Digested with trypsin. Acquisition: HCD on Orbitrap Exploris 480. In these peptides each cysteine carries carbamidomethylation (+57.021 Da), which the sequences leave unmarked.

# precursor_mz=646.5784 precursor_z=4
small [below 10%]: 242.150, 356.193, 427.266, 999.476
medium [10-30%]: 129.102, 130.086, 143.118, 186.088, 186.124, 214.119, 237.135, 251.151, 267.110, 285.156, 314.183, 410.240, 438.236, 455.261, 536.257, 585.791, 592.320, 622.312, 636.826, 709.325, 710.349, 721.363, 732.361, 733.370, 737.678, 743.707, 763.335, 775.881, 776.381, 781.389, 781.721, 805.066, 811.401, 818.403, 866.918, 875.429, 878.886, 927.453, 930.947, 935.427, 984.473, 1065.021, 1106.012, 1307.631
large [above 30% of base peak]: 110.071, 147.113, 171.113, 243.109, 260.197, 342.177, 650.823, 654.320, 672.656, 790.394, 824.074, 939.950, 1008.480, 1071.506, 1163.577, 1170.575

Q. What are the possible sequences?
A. LGANVIHEQASGVHVSGHGSQEELK (confidence 99%)

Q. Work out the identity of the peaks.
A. 110.071 imm(H), 824.074 y(24) 3+, 1071.506 y(10), 171.113 b(2), 1008.480 y(19) 2+, 672.656 y(19) 3+, 342.177 int(GANV), 939.950 y(18) 2+, 790.394 y(7), 260.197 y(2), 147.113 y(1), 1170.575 y(11), 654.320 y(12) 2+, 243.109 int(GAN), 805.066 y(23) 3+, 1065.021 y(20) 2+, 129.102 y(1)-H2O, 984.473 y(9), 143.118 a(2), 781.721 y(22) 3+ 13C, 710.349 y(20) 3+, 186.088 int(AN), 776.381 y(15) 2+ 13C, 811.401 y(16) 2+, 251.151 int(IH), 875.429 y(17) 2+, 866.918 y(17)-NH3 2+, 285.156 int(ANV), 455.261 b(5), 733.370 y(6), 130.086 y(1)-NH3, 775.881 y(15) 2+, 781.389 y(22) 3+, 732.361 y(14) 2+, 927.453 y(8), 585.791 y(11) 2+, 930.947 y(18)-H2O 2+, 1307.631 y(12), 267.110 int(HE), 536.257 y(10) 2+, 438.236 b(5)-NH3, 214.119 int(NV), 186.124 int(NV-CO), 237.135 int(VH), 427.266 a(5), 999.476 y(19)-H2O 2+, 242.150 b(3), 356.193 b(4)

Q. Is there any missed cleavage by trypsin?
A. Missed cleavages: none.

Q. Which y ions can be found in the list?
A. y1, y2, y6, y7, y8, y9, y10, y11, y12, y14, y15, y16, y17, y18, y19, y20, y22, y23 and y24.